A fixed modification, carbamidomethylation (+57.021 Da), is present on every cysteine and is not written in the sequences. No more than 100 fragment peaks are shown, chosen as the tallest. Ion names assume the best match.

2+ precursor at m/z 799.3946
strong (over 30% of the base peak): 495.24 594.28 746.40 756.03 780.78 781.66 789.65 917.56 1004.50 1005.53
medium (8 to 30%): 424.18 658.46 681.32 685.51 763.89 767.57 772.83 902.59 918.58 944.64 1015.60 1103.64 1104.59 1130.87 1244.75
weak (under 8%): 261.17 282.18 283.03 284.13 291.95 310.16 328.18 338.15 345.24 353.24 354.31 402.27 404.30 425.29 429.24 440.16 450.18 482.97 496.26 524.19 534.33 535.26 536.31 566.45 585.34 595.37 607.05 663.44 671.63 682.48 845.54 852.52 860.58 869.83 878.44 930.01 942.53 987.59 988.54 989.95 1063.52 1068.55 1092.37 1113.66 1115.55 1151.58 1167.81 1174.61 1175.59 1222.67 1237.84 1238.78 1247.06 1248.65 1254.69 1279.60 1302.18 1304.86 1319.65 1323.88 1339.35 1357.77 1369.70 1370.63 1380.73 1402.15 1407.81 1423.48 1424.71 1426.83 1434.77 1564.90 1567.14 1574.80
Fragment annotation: 261.17 -> y2; 534.33 -> y5; 746.40 -> y7; 917.56 -> y9; 1004.50 -> y10; 1103.64 -> y11; 1174.61 -> y12; 353.24 -> b3; 424.18 -> b4; 495.24 -> b5; 594.28 -> b6; 681.32 -> b7; 852.52 -> b9; 1151.58 -> b12; 429.24 -> y4-H2O; 663.44 -> b7-H2O; 1319.65 -> b14-H2O; 425.29 -> b4 M+1; 496.26 -> b5 M+1; 595.37 -> b6 M+1; 682.48 -> b7 M+1; 918.58 -> y9 M+1; 1005.53 -> y10 M+1; 1104.59 -> y11 M+1; 1175.59 -> y12 M+1
Best candidate: [-17.0265]-QLQAAVSGNPDSSVNK 99%
Formula: C66H108N20O26
Error: +0.2 ppm
Bond coverage: 9 of 15
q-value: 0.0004
Protein: Glycyl-tRNA synthetase family protein (D5086_0000256140, A0A4U5NNN4)

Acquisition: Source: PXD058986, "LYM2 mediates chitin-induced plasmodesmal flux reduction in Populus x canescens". The specimen is from Populus tremula x Populus alba. Experimental condition: strain: INRA 717-1B4; material: leaf; extract: chitin bead affinity pull-down, SDS-PAGE gel slice in-gel tryptic digest. Protease for the digest: trypsin. Acquired on LTQ Orbitrap Velos. Fragment tolerance: 0.5 m/z.